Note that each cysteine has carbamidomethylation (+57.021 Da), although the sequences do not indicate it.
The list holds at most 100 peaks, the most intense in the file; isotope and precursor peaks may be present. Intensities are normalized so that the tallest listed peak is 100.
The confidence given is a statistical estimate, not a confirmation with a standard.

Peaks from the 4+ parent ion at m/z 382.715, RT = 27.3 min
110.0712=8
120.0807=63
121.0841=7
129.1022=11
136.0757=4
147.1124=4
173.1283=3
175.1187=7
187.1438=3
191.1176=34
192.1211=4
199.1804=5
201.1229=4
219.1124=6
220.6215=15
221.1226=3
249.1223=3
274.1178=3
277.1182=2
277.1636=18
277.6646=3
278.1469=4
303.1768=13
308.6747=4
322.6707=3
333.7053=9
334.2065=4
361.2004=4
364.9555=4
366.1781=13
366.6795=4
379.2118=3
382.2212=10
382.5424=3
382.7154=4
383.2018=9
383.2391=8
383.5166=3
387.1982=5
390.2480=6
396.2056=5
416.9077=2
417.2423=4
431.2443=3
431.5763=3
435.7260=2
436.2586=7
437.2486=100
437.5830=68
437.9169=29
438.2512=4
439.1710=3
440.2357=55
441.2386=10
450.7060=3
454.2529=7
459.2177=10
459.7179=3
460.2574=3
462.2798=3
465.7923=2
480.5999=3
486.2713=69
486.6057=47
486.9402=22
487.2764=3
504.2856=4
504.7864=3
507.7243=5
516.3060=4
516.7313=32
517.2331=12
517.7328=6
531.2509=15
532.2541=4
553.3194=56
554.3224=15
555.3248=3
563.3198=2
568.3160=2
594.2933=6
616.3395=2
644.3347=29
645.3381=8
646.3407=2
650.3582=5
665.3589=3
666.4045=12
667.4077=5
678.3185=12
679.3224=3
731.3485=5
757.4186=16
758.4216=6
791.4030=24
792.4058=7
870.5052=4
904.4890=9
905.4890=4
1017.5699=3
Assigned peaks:
110.0712 immonium H
120.0807 immonium F
121.0841 immonium F isotope
175.1187 y1
191.1176 a2
192.1211 a2 isotope
219.1124 b2
220.6215 y3^2+
221.1226 y3^2+ isotope
277.1636 y4^2+
277.6646 y4^2+ isotope
303.1768 y2
333.7053 y5^2+
334.2065 y5^2+ isotope
361.2004 int. FGR
364.9555 y12^4+
366.1781 b7-H2O^2+
366.6795 b7-H2O^2+ isotope
382.7154 precursor^4+
390.2480 y6^2+
437.2486 y11^3+
437.5830 y11^3+ isotope
437.9169 y11^3+ 2nd isotope
438.2512 y11^3+ 3rd isotope
440.2357 y3
441.2386 y3 isotope
486.2713 y12^3+
486.6057 y12^3+ isotope
486.9402 y12^3+ 2nd isotope
487.2764 y12^3+ 3rd isotope
553.3194 y4
554.3224 y4 isotope
555.3248 y4 2nd isotope
666.4045 y5
667.4077 y5 isotope
731.3485 b7-H2O
Rank 1: AFGRTSELILHQR
How sure: 99%
Chemical formula: C67H110N22O19
Cleavages seen: 8 of 12
Precursor neutral mass: 1526.831 Da
Stretches of unproven order: G3-E7

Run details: The sample: run type: standard. Peptide fragmentation: HCD. Sample: chemically synthesised peptides.